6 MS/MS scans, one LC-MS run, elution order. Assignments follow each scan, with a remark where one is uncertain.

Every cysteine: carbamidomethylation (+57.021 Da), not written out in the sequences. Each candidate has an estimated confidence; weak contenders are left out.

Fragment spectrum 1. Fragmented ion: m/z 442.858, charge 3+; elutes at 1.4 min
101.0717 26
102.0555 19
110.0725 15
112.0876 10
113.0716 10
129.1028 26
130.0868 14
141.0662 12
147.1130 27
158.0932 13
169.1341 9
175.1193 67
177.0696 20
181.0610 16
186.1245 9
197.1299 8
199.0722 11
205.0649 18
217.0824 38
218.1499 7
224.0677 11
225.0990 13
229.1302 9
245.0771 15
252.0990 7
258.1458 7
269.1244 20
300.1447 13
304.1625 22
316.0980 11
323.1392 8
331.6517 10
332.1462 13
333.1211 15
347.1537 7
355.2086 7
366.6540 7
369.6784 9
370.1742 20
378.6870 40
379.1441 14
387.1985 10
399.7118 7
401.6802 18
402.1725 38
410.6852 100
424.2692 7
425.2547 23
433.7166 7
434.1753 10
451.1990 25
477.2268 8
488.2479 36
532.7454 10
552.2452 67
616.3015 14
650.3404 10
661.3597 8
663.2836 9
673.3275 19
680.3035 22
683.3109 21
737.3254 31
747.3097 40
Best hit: DEESSEGTHHAK
Posterior probability: 90%
Alternative assignments: nothing close
Annotation: 102.0555 immonium E | 110.0725 immonium H | 129.1028 y1-H2O | 130.0868 y1-NH3 | 147.1130 y1 | 217.0824 a2 | 218.1499 y2 | 245.0771 b2 | 355.2086 y3 | 477.2268 y9 2+ | 532.7454 y10-H2O 2+ | 650.3404 y6
Further peaks fit a co-eluting peptide: M[Oxidation]GQTM[Oxidation]ER, 2+, precursor 442.68. Ions: 175.1193 y1 | 205.0649 b2 | 304.1625 y2 | 333.1211 b3 | 451.1990 y3 | 552.2452 y4 | 680.3035 y5 | 737.3254 y6

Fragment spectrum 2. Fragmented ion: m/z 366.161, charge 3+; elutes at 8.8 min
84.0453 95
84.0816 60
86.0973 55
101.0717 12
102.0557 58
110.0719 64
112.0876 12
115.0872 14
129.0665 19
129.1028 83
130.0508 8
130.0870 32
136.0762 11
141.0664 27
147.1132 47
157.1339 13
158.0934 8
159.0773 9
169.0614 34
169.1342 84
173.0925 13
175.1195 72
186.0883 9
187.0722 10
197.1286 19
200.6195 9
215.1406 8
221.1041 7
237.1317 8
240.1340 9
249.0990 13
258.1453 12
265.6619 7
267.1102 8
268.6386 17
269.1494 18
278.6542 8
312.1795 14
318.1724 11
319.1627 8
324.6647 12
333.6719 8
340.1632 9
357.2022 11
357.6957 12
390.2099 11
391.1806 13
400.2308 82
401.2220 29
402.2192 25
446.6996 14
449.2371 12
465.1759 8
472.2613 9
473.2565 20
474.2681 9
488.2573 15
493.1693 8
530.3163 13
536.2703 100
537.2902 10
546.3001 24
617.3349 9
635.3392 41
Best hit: EGEDEHPQR
Posterior probability: 99%
Alternative assignments: nothing close
Annotation: 84.0453 immonium E-H2O | 101.0717 immonium Q | 102.0557 a1 | 110.0719 immonium H | 112.0876 immonium R-NH3 | 158.0934 y1-NH3 | 159.0773 a2 | 169.0614 b2-H2O | 175.1195 y1 | 187.0722 b2 | 200.6195 y3 2+ | 269.1494 y4 2+ | 324.6647 y5-H2O 2+ | 333.6719 y5 2+ | 391.1806 y6 2+ | 400.2308 y3 | 446.6996 y7-H2O 2+ | 537.2902 y4

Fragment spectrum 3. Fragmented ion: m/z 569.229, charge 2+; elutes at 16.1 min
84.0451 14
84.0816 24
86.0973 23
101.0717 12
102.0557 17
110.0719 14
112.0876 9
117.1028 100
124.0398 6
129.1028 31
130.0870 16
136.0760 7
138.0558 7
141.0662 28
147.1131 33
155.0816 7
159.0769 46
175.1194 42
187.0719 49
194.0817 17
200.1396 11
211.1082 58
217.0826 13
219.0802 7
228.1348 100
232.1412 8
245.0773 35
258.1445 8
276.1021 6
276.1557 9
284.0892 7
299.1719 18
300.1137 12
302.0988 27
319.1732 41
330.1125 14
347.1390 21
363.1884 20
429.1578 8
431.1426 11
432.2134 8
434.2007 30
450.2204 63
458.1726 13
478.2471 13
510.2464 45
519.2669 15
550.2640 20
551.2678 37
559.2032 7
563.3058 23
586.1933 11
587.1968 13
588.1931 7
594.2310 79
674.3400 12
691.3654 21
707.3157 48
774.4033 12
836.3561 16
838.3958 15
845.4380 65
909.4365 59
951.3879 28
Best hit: GEDELCDSGR
Posterior probability: 99%
Alternative assignments: nothing close
Annotation: 84.0451 immonium E-H2O | 86.0973 immonium L/I | 102.0557 immonium E | 112.0876 immonium R-NH3 | 159.0769 a2 | 175.1194 y1 | 187.0719 b2 | 232.1412 y2 | 284.0892 b3-H2O | 302.0988 b3 | 319.1732 y3 | 431.1426 b4 | 434.2007 y4 | 594.2310 y5 | 707.3157 y6 | 836.3561 y7 | 951.3879 y8
Further peaks fit a co-eluting peptide: VQAM[Oxidation]QISSEK, 2+, precursor 568.78. Ions: 147.1131 y1 | 228.1348 b2 | 276.1557 y2 | 299.1719 b3 | 363.1884 y3 | 450.2204 y4 | 563.3058 y5 | 691.3654 y6 | 838.3958 y7 | 909.4365 y8

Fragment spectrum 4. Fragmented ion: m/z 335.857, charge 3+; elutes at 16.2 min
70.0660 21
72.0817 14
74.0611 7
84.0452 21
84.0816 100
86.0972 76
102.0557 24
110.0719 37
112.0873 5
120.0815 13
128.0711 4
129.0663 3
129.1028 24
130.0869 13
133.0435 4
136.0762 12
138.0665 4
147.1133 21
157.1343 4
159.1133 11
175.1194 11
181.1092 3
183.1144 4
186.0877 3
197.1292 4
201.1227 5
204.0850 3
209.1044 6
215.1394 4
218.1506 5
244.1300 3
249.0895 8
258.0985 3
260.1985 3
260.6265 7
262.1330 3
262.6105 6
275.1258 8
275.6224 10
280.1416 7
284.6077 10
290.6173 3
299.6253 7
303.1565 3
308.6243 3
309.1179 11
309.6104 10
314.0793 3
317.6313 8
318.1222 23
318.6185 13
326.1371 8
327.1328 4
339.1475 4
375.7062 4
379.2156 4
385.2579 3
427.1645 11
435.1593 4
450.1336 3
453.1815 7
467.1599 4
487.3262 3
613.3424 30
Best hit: LAAHPLNNR
Posterior probability: 55%
Alternative assignments: something else (45%)
Annotation: 70.0660 immonium P | 86.0972 immonium L/I | 110.0719 immonium H | 112.0873 immonium R-NH3 | 157.1343 a2 | 175.1194 y1 | 280.1416 internal-AAH | 375.7062 y6 2+ | 613.3424 y5

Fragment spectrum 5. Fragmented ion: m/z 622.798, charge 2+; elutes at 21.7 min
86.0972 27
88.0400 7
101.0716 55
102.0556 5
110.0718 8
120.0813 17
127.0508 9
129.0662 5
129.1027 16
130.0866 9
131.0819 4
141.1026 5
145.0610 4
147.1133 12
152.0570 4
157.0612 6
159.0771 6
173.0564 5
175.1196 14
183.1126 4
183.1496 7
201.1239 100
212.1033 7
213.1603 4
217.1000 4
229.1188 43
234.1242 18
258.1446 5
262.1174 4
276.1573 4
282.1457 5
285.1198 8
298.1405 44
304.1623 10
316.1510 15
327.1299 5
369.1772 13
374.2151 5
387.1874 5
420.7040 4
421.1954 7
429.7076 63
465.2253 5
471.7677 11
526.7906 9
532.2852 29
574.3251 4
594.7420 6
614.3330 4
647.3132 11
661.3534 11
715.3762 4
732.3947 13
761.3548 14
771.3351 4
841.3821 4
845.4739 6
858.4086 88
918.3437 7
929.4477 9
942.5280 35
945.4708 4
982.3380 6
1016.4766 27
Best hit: DISAPNDGTAQR
Posterior probability: 99%
Alternative assignments: nothing close
Annotation: 86.0972 immonium L/I | 88.0400 a1 | 101.0716 immonium Q | 131.0819 internal-SA-CO | 145.0610 internal-DG-CO | 159.0771 internal-SA | 173.0564 internal-DG | 175.1196 y1 | 201.1239 a2 | 212.1033 internal-PN | 229.1188 b2 | 298.1405 b3-H2O | 316.1510 b3 | 327.1299 internal-PND | 369.1772 b4-H2O | 374.2151 y3 | 387.1874 b4 | 420.7040 y8-H2O 2+ | 421.1954 y8-NH3 2+ | 429.7076 y8 2+ | 465.2253 y9 2+ | 532.2852 y5 | 647.3132 y6 | 761.3548 y7 | 841.3821 y8-NH3 | 858.4086 y8 | 929.4477 y9 | 1016.4766 y10

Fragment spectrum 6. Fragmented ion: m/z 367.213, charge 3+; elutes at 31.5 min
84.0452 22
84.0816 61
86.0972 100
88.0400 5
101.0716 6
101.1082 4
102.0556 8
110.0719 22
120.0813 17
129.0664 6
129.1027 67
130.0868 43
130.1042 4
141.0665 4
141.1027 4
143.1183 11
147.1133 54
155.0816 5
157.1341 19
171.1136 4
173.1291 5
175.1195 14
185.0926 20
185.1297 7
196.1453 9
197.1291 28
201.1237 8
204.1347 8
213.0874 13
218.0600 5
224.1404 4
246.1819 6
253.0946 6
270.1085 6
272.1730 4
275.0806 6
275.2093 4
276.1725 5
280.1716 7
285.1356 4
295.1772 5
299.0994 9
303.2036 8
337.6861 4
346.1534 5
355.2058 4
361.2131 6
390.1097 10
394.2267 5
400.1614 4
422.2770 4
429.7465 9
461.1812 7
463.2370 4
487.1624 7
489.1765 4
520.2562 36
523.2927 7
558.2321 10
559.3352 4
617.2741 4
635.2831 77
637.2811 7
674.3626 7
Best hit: QLALDHFKK
Posterior probability: 99%
Alternative assignments: nothing close
Annotation: 84.0452 immonium Q-NH3 | 84.0816 immonium K-NH3 | 86.0972 immonium L/I | 88.0400 immonium D | 101.0716 a1 | 101.1082 immonium K | 110.0719 immonium H | 120.0813 immonium F | 129.1027 y1-H2O | 130.0868 y1-NH3 | 130.1042 y1-H2O M+1 | 147.1133 y1 | 224.1404 b2-H2O | 275.2093 y2 | 280.1716 y4 2+ | 295.1772 b3-H2O | 337.6861 y5 2+ | 361.2131 precursor-H2O 3+ | 394.2267 y6 2+ | 400.1614 internal-DHF | 422.2770 y3 | 429.7465 y7 2+ | 523.2927 b5-H2O | 559.3352 y4 | 674.3626 y5

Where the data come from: The sample was obtained from Homo sapiens. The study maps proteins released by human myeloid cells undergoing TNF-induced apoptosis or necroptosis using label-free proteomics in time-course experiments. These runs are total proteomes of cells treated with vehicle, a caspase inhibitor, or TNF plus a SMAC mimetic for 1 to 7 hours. The digest was prepared with trypsin. These are HCD spectra.